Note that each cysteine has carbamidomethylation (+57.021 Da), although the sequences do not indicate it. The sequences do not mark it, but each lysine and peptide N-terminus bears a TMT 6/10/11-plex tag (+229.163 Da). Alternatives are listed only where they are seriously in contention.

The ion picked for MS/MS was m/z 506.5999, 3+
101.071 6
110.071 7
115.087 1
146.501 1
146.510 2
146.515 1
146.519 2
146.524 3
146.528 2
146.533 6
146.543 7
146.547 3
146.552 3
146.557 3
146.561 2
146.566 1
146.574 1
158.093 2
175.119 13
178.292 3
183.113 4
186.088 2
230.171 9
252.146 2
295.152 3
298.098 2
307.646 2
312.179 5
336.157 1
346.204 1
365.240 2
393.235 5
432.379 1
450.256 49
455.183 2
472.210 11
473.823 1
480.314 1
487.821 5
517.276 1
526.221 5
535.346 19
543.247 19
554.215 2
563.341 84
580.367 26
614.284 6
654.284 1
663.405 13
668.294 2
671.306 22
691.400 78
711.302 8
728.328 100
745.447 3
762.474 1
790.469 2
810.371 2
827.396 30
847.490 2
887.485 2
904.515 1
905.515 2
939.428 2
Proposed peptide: YGLQVGGAACHR (confidence 99%)
PTMs: only the fixed ones
Molecular formula: C62[13C]4H105N20[15N]O18S
Monoisotopic mass: 1516.7772 Da
Error: +0.5 ppm
Matched intensity: 85%
Bonds covered: 11 of 11
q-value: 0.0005
Protein match: Nicotinate-nucleotide pyrophosphorylase [carboxylating] (Qprt, Q91X91)
Protein positions: 150-161
Species: Mus musculus
Neutral mass: 1516.778 Da
Ion assignments: imm Q 101.071, imm H 110.071, y1-NH3 158.093, y1 175.119, internal GGA 186.088, tag ion 230.171, y2-NH3 295.152, internal CH 298.098, y5 2+ 307.646, y2 312.179, y6 2+ 336.157, a1 365.240, b1 393.235, b2 450.256, y3-NH3 455.183, y3 472.210, y4-NH3 526.221, a3 535.346, y4 543.247, b3 563.341, y5 614.284, y6-NH3 654.284, a4 663.405, y6 671.306, b4 691.400, y7-NH3 711.302, y7 728.328, a5 762.474, b5 790.469, y8-NH3 810.371, y8 827.396, b6 847.490, b7-NH3 887.485, b7 904.515

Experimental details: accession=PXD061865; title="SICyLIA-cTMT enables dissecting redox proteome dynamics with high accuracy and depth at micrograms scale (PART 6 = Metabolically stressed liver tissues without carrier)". organism=Mus musculus. Experimental condition: strain: C57BL/6J background; material: liver; tmt channels: wild type and ob/ob mouse livers. The digesting enzyme was trypsin. Measured on Orbitrap Fusion Lumos. Fragment m/z values are singly charged equivalents where a charge could be assigned, and as recorded otherwise.